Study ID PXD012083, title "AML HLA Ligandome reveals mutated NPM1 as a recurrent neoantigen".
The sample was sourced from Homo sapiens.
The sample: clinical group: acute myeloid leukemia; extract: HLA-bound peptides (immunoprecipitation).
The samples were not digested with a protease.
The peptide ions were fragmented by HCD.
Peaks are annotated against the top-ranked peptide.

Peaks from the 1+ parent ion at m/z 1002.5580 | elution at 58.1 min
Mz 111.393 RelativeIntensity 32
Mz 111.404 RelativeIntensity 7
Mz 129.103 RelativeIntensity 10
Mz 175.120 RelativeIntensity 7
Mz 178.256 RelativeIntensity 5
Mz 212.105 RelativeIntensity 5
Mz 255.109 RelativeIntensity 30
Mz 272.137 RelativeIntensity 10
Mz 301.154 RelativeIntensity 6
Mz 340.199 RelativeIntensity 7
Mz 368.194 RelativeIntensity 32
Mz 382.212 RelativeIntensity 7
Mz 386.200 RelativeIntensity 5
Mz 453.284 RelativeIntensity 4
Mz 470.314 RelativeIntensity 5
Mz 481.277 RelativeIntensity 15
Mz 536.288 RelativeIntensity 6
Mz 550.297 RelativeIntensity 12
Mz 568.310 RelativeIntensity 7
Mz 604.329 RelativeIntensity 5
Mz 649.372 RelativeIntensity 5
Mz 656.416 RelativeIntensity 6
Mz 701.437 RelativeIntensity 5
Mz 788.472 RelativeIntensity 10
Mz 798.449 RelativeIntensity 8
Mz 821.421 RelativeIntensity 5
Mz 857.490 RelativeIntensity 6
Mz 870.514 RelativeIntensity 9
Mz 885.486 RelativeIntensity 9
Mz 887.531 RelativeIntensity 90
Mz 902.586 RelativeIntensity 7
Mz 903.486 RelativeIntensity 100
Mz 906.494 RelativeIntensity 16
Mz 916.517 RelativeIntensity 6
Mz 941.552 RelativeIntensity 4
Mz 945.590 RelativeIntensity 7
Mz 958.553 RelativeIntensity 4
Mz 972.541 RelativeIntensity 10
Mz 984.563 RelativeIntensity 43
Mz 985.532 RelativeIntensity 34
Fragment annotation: 272.137 b2 | 481.277 b4-NH3 | 568.310 b5-NH3 | 798.449 b7 | 857.490 a8 | 870.514 y8-NH3 | 885.486 b8 | 887.531 y8 | 984.563 precursor-H2O | 985.532 precursor-NH3
Candidates:
1. DRIISVNSV [0.50]
2. DRLISVNSV [0.50]
The sequence fits with Ile and with Leu.